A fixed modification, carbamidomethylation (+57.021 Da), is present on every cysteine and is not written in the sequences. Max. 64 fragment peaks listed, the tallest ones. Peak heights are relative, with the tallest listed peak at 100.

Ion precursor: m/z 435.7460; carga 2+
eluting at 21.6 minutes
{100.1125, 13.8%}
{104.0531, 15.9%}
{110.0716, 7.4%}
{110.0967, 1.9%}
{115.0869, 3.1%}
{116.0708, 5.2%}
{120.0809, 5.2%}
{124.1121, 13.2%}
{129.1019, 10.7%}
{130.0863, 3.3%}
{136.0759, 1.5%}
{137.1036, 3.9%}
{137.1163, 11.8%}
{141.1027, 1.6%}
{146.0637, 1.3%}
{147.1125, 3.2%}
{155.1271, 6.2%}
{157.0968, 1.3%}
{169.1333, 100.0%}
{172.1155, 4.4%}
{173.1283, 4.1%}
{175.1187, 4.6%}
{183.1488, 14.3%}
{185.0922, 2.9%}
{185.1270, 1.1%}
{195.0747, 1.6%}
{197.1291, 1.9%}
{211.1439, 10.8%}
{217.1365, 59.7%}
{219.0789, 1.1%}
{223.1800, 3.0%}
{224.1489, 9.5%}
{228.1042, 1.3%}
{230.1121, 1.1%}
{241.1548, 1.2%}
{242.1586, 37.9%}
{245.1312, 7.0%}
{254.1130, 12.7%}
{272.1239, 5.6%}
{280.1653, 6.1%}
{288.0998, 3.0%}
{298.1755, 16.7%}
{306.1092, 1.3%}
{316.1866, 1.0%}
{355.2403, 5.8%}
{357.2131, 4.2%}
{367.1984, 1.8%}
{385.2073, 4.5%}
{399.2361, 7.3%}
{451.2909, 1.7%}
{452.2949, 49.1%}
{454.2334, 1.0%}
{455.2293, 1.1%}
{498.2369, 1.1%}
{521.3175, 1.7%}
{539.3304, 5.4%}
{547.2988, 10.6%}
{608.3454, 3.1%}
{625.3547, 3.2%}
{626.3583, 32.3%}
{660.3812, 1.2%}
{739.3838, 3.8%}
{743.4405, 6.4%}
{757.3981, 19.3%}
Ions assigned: y1 (155.13), y2 (242.16), y3 (355.24), y4 (452.29), y5 (539.33), y6 (626.36), y7 (757.40), b2 (245.13), y1-H2O (137.12), y2-H2O (224.15), y5-H2O (521.32), y6-H2O (608.35), y7-H2O (739.38), b5-H2O (498.24), a2 (217.14), int. SP-CO (157.10), int. PL-CO (183.15), int. SP (185.09), int. PL (211.14), int. MS (219.08), int. SSP-H2O (254.11), int. SSP (272.12), int. SPL-H2O (280.17), int. MSS-H2O (288.10), int. SPL (298.18), int. MSS (306.11), int. SSPL (385.21), imm. M (104.05)
Top hit: IMSSPLSK[Label:13C(6)15N(2)]
Probability correct: 99%
PTMs: a heavy SILAC label on K8
Calculated mass: 869.4772 Da
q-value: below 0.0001
Observed mass: 869.477 Da
Order not fixed by the main ion series: none

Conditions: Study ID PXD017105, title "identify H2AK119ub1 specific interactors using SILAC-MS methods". Origin (species): Homo sapiens. Digestion enzyme: trypsin. The peptide ions were fragmented by HCD; the mass spectrometer was Q Exactive.